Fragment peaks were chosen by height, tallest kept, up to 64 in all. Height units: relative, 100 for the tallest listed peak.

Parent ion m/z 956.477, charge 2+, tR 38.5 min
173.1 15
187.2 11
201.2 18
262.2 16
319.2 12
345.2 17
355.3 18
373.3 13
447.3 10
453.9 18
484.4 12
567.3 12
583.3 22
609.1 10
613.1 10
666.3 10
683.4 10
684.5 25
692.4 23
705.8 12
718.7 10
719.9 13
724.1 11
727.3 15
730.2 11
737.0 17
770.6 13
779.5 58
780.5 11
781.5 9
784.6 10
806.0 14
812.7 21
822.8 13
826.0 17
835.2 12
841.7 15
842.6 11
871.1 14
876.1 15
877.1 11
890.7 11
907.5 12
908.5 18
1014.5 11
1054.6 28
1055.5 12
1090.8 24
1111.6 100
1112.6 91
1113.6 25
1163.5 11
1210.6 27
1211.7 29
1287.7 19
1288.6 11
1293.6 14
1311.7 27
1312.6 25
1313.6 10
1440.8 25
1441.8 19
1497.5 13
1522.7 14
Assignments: y2 at 262.2, y6 at 692.4, y7 at 779.5, y8 at 907.5, y9 at 1054.6, y10 at 1111.6, y11 at 1210.6, y12 at 1311.7, y13 at 1440.8, y14++ at 770.6, b2 at 201.2, b4 at 373.3, b6-H2O at 583.3, a2 at 173.1, a4 at 345.2, y7 13C at 780.5, y9 13C at 1055.5, y12 13C at 1312.6, y13 13C at 1441.8
Sequences that fit:
1) TVGDVETVGFQSPYAVSR 99%
Modifications: none | Elemental formula: C84H130N22O29 | Measured neutral mass: 1910.939 Da | Residues the ladder does not order: T1-V2, G3-D4, P13-V16, S17-R18

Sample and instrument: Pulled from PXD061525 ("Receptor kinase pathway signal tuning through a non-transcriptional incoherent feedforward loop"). The sample was taken from Arabidopsis thaliana. Recorded for this sample: treatment: CLE45 peptide; material: cotyledons (VISUAL assay); dose: 100 nM; time: 30 min treatment; extract: anti-GFP immunoprecipitate, MAKR5 gel band 60-100 kDa. Protease used: trypsin. Instrument used: Orbitrap Fusion. The fragment scans are low resolution (about ±0.5 m/z).